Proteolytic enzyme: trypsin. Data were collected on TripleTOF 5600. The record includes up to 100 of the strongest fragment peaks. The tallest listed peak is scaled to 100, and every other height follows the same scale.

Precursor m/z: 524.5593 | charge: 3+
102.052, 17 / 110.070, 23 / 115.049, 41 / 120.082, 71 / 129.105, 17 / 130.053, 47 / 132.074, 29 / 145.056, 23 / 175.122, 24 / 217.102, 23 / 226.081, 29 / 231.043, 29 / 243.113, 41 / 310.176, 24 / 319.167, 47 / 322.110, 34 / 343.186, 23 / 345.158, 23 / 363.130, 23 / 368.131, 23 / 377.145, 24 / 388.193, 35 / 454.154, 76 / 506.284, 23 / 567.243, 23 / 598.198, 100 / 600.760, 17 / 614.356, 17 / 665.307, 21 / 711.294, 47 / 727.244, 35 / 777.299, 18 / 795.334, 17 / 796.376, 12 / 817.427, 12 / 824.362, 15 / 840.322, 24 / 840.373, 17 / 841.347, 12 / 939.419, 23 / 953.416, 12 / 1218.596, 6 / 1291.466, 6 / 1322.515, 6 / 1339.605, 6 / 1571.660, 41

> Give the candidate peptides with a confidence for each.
{"NQGGFDIIC(gsh)SGR": 0.90}

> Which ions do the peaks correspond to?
{"immonium F": 120.082, "y1+": 175.122, "b2-NH3+": 226.081, "b2+": 243.113, "y3+": 319.167, "internal GGFD": 377.145, "y4+": 727.244, "y5+": 840.322, "y6+": 953.416, "b10-H2O+": 1322.515, "p+": 1571.660}

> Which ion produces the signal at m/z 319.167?
The annotation at m/z 319.167 is y3+, which stands for the last 3 residues (SGR), charge 1+.